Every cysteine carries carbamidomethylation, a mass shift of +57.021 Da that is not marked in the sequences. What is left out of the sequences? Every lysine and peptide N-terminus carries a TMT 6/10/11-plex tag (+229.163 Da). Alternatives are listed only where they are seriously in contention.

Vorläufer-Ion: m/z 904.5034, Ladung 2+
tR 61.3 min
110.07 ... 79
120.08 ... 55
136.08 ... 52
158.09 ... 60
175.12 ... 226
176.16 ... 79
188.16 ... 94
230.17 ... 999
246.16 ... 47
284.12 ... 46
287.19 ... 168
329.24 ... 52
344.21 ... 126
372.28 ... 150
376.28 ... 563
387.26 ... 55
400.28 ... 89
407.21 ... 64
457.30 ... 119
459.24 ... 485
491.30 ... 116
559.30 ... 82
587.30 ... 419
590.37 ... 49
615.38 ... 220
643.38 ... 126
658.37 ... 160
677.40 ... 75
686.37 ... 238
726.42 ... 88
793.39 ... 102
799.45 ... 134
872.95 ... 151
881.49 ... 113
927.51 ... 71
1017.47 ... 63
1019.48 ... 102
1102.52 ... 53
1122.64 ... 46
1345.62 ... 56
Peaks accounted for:
* 376.28 = y1
* 491.30 = y2
* 590.37 = y3
* 677.40 = y4
* 881.49 = y6
* 1122.64 = y8
* 344.21 = b1
* 459.24 = b2
* 587.30 = b3
* 686.37 = b4
* 799.45 = b5
* 927.51 = b6
* 559.30 = a3
* 658.37 = a4
* 120.08 = immonium F
* 230.17 = tag ion
Best match: NDQVLQGFSVDK
Probability: 99%
Not ruled out: none
Monoisotopic mass: 1806.9882 Da; Error: +2.3 ppm; Matched intensity: 61%; Bond coverage: 10 of 11; Protein's organism: Mus musculus

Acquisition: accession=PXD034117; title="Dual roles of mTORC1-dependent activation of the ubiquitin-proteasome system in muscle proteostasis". The sample derives from Mus musculus. Sample details: material: skeletal muscle. Protein cleavage by trypsin. The instrument used was Q Exactive HF.